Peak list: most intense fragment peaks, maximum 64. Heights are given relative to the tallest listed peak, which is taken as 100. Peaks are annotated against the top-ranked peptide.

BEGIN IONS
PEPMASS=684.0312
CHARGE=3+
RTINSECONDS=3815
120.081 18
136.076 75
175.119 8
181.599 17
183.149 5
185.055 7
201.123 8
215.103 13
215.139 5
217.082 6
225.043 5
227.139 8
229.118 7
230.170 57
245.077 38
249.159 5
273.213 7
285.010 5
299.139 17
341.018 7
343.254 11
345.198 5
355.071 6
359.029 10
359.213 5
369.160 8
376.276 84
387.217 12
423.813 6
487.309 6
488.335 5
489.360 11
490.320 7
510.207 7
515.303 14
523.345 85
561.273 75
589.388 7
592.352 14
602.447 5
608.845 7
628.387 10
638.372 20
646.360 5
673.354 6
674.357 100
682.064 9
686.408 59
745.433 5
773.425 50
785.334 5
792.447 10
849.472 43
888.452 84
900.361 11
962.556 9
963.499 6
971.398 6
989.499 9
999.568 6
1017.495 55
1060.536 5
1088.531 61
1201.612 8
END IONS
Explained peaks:
ion	m/z
y1	376.276
y2	523.345
y3	686.408
y4	849.472
y5	962.556
b1	345.198
b3	561.273
b4	674.357
b5	773.425
b6	888.452
b7	1017.495
b8	1088.531
b9	1201.612
a4	646.360
a5	745.433
a7	989.499
a8	1060.536
internal-DI-CO	201.123
internal-VD	215.103
internal-TD	217.082
internal-DI	229.118
internal-DE	245.077
imm F	120.081
imm Y	136.076
tag ion	230.170
Assignment: (tmt)-DTDIVDEAIYYFK(tmt)
Probability: 0.99
Explained intensity: 75%
Cleavages seen: 11 of 12
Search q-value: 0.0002
Measured neutral mass: 2049.072 Da

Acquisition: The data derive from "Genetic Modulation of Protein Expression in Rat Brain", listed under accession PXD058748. The sample was prepared from Rattus norvegicus. Cleavage enzyme: trypsin. Peptides were fragmented with HCD and the spectra were recorded on Orbitrap Fusion.